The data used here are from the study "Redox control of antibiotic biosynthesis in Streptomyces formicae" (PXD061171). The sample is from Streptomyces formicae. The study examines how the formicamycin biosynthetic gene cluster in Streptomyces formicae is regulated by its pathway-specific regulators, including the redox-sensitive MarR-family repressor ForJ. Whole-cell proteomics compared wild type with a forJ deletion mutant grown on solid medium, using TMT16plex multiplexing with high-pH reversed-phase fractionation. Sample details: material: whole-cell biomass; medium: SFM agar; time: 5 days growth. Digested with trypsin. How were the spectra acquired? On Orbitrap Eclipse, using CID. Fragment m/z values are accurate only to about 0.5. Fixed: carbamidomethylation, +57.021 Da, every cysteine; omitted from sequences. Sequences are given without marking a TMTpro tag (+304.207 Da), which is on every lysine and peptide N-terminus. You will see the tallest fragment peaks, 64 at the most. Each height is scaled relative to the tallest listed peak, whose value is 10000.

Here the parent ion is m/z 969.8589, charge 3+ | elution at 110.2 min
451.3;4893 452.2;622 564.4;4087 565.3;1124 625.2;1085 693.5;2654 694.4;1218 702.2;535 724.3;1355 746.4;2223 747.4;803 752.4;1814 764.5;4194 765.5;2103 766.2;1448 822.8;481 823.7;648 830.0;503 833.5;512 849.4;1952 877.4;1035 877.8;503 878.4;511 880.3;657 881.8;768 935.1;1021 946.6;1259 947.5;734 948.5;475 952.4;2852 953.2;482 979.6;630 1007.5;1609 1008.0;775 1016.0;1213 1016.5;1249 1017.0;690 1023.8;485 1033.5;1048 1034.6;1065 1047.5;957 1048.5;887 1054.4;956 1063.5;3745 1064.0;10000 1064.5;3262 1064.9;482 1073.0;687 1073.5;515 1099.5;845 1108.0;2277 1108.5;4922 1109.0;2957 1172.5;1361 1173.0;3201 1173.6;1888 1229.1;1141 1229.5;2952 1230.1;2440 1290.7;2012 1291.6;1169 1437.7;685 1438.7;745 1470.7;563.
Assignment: AVDGVSLTGWFTEDFTLAELK, 99%
Mods: only the fixed ones
Molecular formula: C122[13C]14H209N25[15N]4O40
Precursor mass error: -0.5 ppm
Share of listed intensity explained: 46%
Bonds covered: 11 of 20
Source protein: glycerophosphodiester phosphodiesterase (KY5_1352c, A0A291Q3N0)
Organism: Streptomyces formicae
Order not shown by the fragments: A1-V5, G9-W10, T12-T16
Fragment matches:
451.3;4893 [y1] 452.2;622 [y1 M+1] 564.4;4087 [y2] 565.3;1124 [y2 M+1] 625.2;1085 [n/a] 693.5;2654 [y3] 694.4;1218 [y3 M+1] 702.2;535 [n/a] 724.3;1355 [n/a] 746.4;2223 [b5] 747.4;803 [n/a] 752.4;1814 [n/a] 764.5;4194 [y4] 765.5;2103 [y4 M+1] 766.2;1448 [n/a] 822.8;481 [n/a] 823.7;648 [n/a] 830.0;503 [n/a] 833.5;512 [b6] 849.4;1952 [n/a] 877.4;1035 [n/a] 877.8;503 [n/a] 878.4;511 [n/a] 880.3;657 [n/a] 881.8;768 [n/a] 935.1;1021 [n/a] 946.6;1259 [b7] 947.5;734 [b7 M+1] 948.5;475 [n/a] 952.4;2852 [n/a] 953.2;482 [n/a] 979.6;630 [n/a] 1007.5;1609 [n/a] 1008.0;775 [n/a] 1016.0;1213 [n/a] 1016.5;1249 [b16++] 1017.0;690 [n/a] 1023.8;485 [n/a] 1033.5;1048 [n/a] 1034.6;1065 [n/a] 1047.5;957 [b8] 1048.5;887 [n/a] 1054.4;956 [n/a] 1063.5;3745 [b17-H2O++] 1064.0;10000 [n/a] 1064.5;3262 [n/a] 1064.9;482 [n/a] 1073.0;687 [n/a] 1073.5;515 [n/a] 1099.5;845 [n/a] 1108.0;2277 [n/a] 1108.5;4922 [b18++] 1109.0;2957 [n/a] 1172.5;1361 [n/a] 1173.0;3201 [b19++] 1173.6;1888 [n/a] 1229.1;1141 [n/a] 1229.5;2952 [b20++] 1230.1;2440 [n/a] 1290.7;2012 [b10] 1291.6;1169 [b10 M+1] 1437.7;685 [b11] 1438.7;745 [b11 M+1] 1470.7;563 [y10].